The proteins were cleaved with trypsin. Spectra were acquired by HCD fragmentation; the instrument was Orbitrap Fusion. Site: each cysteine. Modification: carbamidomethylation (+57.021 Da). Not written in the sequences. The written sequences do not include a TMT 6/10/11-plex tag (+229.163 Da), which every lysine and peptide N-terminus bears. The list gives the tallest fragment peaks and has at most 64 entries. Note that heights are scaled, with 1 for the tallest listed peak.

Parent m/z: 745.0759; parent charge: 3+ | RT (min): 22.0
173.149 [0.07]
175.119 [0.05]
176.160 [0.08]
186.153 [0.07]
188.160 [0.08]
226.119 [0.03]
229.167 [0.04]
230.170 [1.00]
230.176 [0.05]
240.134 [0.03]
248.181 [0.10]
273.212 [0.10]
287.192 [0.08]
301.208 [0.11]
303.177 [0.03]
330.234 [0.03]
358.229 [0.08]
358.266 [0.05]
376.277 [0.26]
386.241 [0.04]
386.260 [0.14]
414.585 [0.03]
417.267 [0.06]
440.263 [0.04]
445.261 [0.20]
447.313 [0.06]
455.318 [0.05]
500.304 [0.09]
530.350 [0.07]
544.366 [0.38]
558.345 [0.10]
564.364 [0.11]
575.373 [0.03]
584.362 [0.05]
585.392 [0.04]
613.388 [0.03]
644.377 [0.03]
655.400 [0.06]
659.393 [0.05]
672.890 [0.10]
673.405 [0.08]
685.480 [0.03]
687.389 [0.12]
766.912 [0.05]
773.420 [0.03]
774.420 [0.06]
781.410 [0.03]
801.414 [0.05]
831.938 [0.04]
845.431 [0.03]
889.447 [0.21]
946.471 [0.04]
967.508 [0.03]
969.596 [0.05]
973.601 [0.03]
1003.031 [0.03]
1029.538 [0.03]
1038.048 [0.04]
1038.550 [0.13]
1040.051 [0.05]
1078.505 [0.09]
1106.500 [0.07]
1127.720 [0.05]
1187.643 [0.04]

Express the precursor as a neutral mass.
2232.206 Da; that is (m/z − 1.00728) times 3.

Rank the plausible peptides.
AGSLESDGCPKEPAK
Confidence: high
Could also be: none

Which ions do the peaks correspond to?
230.170 intact tag, 273.212 a1, 301.208 b1, 330.234 a2, 358.229 b2, 358.266 y1-H2O, 376.277 y1, 417.267 a3, 445.261 b3, 447.313 y2, 455.318 int PK, 530.350 a4, 544.366 y3, 558.345 b4, 564.364 y6^2, 584.362 int PKE, 644.377 y7^2, 655.400 y4-H2O, 659.393 a5, 672.890 y8^2, 673.405 y4, 687.389 b5, 774.420 b6, 845.431 b12^2, 889.447 b7, 946.471 b8, 1078.505 a9, 1106.500 b9, 1127.720 y6